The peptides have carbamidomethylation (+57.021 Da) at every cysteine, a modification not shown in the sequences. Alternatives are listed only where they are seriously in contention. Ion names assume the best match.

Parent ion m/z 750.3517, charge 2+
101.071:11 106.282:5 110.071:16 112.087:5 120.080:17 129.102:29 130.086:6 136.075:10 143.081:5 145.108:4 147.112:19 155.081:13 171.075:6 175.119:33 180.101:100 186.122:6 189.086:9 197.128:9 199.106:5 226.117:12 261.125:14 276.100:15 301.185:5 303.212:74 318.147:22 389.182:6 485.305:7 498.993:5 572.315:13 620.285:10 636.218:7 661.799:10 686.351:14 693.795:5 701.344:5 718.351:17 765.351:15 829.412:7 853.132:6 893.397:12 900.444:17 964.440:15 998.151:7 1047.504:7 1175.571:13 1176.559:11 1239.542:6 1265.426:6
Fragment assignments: y1 175.119; y2 303.212; y6 765.351; y7 893.397; y8 964.440; y11^2 620.285; y12^2 693.795; b2 261.125; b3 318.147; b4 389.182; y5-64 572.315; y7-64 829.412; y8-64 900.444; y11-64 1175.571; b2-64 197.128; p-64^2 718.351; internal M[Oxidation]GA 276.100; Q immonium 101.071; R-17 immonium 112.087; F immonium 120.080
Best match: LM[Oxidation]GAFAQEM[Oxidation]ADKR
Estimated probability: 99%
Theoretical neutral mass: 1498.6908 Da; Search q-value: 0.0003; Precursor neutral mass: 1498.689 Da; Residues whose order the peaks leave open: E8-D11

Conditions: Proteolysis: trypsin. Mass spectrometer used: Q Exactive. These are deconvoluted peaks, so an ion of higher charge, the precursor included, can appear at its 1+ m/z.